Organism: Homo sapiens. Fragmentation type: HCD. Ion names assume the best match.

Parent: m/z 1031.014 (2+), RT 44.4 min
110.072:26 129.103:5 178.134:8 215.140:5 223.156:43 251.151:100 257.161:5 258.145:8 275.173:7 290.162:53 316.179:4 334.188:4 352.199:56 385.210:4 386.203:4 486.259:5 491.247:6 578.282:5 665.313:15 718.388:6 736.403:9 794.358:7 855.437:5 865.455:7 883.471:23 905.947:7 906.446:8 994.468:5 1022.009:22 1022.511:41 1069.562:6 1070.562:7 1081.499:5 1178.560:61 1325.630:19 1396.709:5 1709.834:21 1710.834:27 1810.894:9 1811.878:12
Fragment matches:
275.17,y2+
491.25,y4+
578.28,y5+
665.31,y6+
794.36,y7+
994.47,y9+
1081.50,y10+
1178.56,y11+
1325.63,y12+
1709.83,y16+
1810.89,y17+
905.95,y17++
251.15,b2+
352.20,b3+
736.40,b7+
883.47,b8+
1396.71,b13+
129.10,y1-H2O+
257.16,y2-H2O+
258.15,y2-NH3+
386.20,y3-H2O+
334.19,b3-H2O+
718.39,b7-H2O+
865.46,b8-H2O+
223.16,a2+
1022.01,prec-H2O++
1022.51,prec-NH3++
215.14,int(LT)
385.21,int(PSSL)
110.07,imm. H
906.45,y17++ isotope
1710.83,y16+ isotope
Peptide: HLTPSSLFPSSLESSSEQK
Assignment confidence: very high
Other candidates: none
Monoisotopic mass: 2060.0062 Da
Explained intensity: 85%
Bonds covered: 11 of 18
Source protein: TIR domain-containing adapter molecule 1 (TICAM1, Q8IUC6)
Taxon: Homo sapiens
Order taken from the database: H1-L2, P4-L7, S11-L12, S16-E17, Q18-K19